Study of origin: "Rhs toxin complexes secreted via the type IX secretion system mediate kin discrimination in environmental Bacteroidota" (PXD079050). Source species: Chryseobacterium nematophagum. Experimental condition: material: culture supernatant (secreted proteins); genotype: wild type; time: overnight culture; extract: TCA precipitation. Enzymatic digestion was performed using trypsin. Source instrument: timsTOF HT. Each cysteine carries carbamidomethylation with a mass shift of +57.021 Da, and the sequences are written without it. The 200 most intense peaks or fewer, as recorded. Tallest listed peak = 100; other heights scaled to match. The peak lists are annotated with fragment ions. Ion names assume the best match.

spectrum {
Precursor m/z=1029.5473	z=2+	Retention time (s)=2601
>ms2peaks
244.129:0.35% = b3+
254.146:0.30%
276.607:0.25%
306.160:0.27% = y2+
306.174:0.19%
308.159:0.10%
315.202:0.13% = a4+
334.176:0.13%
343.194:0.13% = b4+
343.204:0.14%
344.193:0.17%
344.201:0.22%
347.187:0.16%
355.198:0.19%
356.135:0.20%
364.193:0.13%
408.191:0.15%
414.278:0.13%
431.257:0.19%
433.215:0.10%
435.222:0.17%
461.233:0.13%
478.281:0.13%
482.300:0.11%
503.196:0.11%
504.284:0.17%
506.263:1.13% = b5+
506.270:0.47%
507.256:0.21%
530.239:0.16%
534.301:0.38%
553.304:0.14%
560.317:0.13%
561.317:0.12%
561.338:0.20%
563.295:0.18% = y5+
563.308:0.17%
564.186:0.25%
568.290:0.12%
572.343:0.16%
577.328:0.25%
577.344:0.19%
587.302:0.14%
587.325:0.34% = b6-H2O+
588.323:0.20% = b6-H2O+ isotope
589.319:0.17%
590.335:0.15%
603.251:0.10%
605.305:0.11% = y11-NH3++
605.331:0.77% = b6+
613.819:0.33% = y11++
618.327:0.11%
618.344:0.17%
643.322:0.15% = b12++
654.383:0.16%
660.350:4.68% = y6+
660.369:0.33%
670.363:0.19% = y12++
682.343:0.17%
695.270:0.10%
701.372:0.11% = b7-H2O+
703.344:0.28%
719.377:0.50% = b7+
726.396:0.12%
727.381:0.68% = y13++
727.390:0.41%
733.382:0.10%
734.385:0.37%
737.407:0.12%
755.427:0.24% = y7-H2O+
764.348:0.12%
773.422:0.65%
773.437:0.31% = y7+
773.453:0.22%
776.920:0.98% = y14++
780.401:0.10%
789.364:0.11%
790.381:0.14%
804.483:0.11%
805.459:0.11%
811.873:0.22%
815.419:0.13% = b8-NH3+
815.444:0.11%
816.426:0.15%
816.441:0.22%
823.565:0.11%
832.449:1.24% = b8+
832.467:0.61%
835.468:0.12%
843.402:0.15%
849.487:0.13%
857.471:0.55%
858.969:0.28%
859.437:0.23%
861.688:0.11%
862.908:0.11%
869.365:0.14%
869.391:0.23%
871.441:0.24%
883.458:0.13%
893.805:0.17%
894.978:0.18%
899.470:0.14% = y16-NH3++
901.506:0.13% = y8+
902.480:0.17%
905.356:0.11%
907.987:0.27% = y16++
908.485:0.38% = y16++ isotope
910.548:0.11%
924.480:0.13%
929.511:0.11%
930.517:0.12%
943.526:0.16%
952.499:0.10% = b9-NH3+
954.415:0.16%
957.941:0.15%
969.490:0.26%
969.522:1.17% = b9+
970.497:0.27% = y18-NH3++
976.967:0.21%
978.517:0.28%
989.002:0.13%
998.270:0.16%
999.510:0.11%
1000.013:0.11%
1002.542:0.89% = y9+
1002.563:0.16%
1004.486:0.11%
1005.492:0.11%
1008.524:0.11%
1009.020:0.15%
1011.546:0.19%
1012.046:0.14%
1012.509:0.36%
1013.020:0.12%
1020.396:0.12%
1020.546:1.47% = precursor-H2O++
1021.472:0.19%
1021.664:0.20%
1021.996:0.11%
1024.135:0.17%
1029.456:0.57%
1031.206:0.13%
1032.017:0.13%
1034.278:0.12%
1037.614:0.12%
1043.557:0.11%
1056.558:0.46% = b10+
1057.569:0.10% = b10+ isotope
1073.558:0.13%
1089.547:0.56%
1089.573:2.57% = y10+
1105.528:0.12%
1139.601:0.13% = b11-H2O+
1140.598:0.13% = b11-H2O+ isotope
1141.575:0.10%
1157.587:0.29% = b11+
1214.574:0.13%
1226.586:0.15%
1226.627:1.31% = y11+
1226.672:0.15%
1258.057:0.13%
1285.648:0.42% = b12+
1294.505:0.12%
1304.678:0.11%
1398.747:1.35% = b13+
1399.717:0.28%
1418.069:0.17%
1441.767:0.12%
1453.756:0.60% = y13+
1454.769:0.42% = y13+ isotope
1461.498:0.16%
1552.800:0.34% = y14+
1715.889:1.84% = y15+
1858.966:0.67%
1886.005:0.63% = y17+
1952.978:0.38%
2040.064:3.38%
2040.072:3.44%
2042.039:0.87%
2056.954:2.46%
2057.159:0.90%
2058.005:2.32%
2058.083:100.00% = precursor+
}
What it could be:
1. TAAVYVNLHSTQIPSGLMR [0.90]
Mods: none; Calculated mass: 2057.0728 Da; Precursor mass error: +3.5 ppm; Bonds covered: 14 of 18; Neutral mass: 2057.080 Da